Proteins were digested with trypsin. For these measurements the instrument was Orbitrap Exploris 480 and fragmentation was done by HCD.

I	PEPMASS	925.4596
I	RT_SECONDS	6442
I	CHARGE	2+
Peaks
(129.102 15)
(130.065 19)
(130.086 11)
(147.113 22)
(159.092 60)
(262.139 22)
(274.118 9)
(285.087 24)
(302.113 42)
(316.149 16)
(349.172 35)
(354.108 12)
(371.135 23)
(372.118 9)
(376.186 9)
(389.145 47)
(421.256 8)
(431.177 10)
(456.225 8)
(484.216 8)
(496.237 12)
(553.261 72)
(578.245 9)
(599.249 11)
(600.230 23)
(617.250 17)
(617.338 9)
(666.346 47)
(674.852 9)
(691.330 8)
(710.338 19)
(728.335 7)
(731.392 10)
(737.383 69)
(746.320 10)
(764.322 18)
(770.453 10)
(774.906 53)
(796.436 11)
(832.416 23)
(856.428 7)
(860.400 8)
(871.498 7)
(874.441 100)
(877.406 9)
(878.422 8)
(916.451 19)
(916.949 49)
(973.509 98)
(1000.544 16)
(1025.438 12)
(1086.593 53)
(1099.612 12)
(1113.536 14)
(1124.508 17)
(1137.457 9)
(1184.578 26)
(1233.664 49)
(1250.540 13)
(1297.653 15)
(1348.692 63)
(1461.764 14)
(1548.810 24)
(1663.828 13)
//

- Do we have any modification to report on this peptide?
  No modification to report.

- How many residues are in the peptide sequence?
  It has 16 residues.

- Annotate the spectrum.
  y1 +K 147.113
y2 +D 262.139
y3 +S 349.172
y4 +F 496.237
y5 +G 553.261
y6 +I 666.346
y7 +A 737.383
y8 +H 874.441
y9 +V 973.509
y10 +I 1086.593
y11 +F 1233.664
y11++ 617.338
y12 +D 1348.692
y12++ 674.852
y13 +L 1461.764
y13++ 731.392
y14 +S 1548.810
y14++ 774.906
y15 +D 1663.828
y15++ 832.416
b2 +WD 302.113
b3 +S 389.145
b5 +LD 617.250
b6 +F 764.322
b7 +I 877.406
b9 +VH 1113.536
b10 +A 1184.578
b11 +I 1297.653
y1-H2O 129.102
y1-NH3 130.086
y8-H2O 856.428
b3-H2O 371.135
b4-H2O 484.216
b5-H2O 599.249
b6-H2O 746.320
a2 274.118
precursor-H2O++ 916.451
precursor-NH3++ 916.949
internal DSL 316.149
internal LDF 376.186
internal IVHA 421.256
internal DSLD 431.177
Imm-W 159.092

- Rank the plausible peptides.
  WDSLDFIVHAIGFSDK [99%]

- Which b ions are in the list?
  b2, b3, b5, b6, b7, b9, b10 and b11.